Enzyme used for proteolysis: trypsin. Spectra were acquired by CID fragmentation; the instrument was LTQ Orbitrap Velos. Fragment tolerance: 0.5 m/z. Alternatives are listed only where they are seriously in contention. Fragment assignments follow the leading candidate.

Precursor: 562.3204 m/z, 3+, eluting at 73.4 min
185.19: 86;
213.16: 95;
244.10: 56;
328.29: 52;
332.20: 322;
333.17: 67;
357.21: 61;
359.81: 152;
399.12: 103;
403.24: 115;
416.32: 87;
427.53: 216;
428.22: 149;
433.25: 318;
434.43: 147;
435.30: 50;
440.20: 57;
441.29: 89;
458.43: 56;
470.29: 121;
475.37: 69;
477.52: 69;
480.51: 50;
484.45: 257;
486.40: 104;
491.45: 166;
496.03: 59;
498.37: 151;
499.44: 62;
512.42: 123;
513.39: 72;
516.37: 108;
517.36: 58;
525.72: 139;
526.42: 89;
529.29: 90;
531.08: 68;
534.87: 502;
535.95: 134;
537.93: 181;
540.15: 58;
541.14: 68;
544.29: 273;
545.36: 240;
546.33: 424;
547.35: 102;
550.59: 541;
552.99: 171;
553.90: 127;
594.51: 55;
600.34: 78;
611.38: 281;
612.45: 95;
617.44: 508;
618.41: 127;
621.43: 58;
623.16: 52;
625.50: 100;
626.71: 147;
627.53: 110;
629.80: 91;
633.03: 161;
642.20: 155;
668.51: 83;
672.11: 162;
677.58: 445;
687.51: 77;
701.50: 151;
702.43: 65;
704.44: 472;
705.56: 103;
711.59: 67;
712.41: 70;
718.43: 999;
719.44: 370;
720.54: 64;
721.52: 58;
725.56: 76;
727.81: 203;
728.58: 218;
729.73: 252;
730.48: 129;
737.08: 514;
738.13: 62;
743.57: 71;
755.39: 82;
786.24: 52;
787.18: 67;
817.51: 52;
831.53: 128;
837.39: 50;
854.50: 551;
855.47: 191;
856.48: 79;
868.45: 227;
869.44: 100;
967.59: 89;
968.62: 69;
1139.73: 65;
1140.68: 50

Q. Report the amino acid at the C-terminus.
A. Residue: lysine (K).

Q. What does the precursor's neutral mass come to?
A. 1683.939 Da. Working: subtract the proton mass 1.00728 from the m/z, then multiply by 3.

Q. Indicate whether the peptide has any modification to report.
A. None to report.

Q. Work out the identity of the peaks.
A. y3 +GQK (332.20), y4 +T (433.25), y5 +I (546.33), y6 +A (617.44), y7 +T (718.43), y7^2 (359.81), y8 +I (831.53), y10^2 +NE (537.93), y11^2 +I (594.51), y12^2 +A (629.80), y14^2 +DV (737.08), b2 +IV (213.16), b3 +D (328.29), b5 +VA (498.37), b6 +I (611.38), b7 +N (725.56), b8 +E (854.50), b8^2 (428.22), b9 +I (967.59), b9^2 (484.45), b10^2 +T (534.87), b11 +A (1139.73), b13^2 +IT (677.58), y6-17 (600.34), b9-18^2 (475.37), b13-18^2 (668.51), a2 (185.19), a5 (470.29), y8^2 or y4-17 (416.32), b5 isotope (499.44), y5 isotope (547.35), b6 isotope (612.45), y6 isotope (618.41), y7 isotope (719.44), b8 isotope (855.47), b9 isotope (968.62), b11 isotope (1140.68)

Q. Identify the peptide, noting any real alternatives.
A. IVDVAINEITAITGQK
Posterior probability: 99%
Close rivals: none in contention